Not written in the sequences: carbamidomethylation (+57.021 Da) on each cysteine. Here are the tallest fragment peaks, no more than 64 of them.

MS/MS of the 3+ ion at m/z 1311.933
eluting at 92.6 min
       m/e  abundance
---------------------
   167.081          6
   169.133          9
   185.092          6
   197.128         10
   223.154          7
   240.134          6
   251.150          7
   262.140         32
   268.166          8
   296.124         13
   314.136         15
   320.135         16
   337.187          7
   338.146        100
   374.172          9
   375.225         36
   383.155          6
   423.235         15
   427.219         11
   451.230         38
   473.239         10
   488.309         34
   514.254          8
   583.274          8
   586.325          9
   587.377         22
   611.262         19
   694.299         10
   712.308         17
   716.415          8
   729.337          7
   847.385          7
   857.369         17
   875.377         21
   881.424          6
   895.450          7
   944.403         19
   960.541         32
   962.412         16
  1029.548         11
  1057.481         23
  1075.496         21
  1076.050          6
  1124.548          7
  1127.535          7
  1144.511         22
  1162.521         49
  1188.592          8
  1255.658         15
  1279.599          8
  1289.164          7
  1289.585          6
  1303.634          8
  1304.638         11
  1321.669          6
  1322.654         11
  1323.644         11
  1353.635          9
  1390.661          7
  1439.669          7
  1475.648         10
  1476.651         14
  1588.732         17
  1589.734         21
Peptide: AEHICTYSLSPSELPVASVEKDS[Phospho]PES[Phospho]PFEVIIDK (moderate, 80%); alternatively AEHICTYSLSPSELPVAS[Phospho]VEKDSPES[Phospho]PFEVIIDK (very low, 15%)
Fragment matches for the leading candidate: 338.146 is b3, 1162.521 is b10, 451.230 is b4, 375.225 is y3, 488.309 is y4, 960.541 is y8, 262.140 is y2, 1057.481 is b9-H2O, 1144.511 is b10-H2O, 587.377 is y5, 1075.496 is b9, 875.377 is b7, 1589.734 is b14 isotope, 611.262 is b5, 944.403 is b8-H2O, 712.308 is b6, 857.369 is b7-H2O, 1588.732 is b14, 320.135 is b3-H2O, 962.412 is b8, 314.136 is internal PSE, 1255.658 is y11-H3PO4, 423.235 is a4, 1476.651 is b13 isotope, 296.124 is internal PSE-H2O, 427.219 is internal PSEL, 197.128 is internal PV, 1475.648 is b13, 473.239 is internal PFEV, 694.299 is b6-H2O, 1353.635 is y11, 374.172 is internal PFE, 586.325 is internal PFEVI, 169.133 is internal PV-CO, 268.166 is internal PVA, 716.415 is y6, 1124.548 is y20-H3PO4²⁺, 251.150 is internal HI, 1127.535 is y9, 223.154 is internal HI-CO, 185.092 is internal SP, 167.081 is internal SP-H2O

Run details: The sample comes from Mus musculus. Conditions of this sample: strain: C57; material: sensorimotor cortex homogenate; treatment: alpha-synuclein preformed fibrils; time: 3 months post-injection; extract: phosphopeptide enrichment (PolyMAC). enzyme=trypsin. Note that the data were acquired on Orbitrap Fusion Lumos with HCD fragmentation.